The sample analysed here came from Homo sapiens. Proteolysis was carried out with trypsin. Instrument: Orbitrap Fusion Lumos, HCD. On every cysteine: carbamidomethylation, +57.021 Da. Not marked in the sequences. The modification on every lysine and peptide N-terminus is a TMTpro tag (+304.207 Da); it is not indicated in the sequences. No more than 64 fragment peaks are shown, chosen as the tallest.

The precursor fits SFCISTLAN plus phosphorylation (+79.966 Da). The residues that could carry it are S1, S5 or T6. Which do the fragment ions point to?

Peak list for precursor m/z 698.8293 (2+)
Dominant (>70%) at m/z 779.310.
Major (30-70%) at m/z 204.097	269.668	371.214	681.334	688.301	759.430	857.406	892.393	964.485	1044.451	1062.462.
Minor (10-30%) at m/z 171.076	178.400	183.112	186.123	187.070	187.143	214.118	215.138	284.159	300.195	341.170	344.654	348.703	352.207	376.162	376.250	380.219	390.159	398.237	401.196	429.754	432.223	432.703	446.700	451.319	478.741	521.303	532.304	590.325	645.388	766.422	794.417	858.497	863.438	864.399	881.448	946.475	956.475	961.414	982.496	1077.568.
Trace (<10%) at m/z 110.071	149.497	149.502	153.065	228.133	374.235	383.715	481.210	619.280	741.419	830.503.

site: S1 | peptide: S(ph)FCISTLAN. There is a fit between b2 at 619.280, b3 at 779.310 and b4 at 892.393 and S1, and none between b2 at 619.280, b3 at 779.310 and b4 at 892.393 and S5. There is a fit between b2 at 619.280, b3 at 779.310 and b4 at 892.393 and S1, and none between b2 at 619.280, b3 at 779.310 and b4 at 892.393 and T6.

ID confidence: 99%
Interpreted peaks:
- y2-17, 187.070
- y2, 204.097
- y4-17, 401.196
- b2-98, 521.303
- b2, 619.280
- b3-98, 681.334
- b3, 779.310
- b4-98, 794.417
- a4, 864.399
- b5-98, 881.448
- b4, 892.393
- b5-18, 961.414
- b6-98, 982.496
- b6-18, 1062.462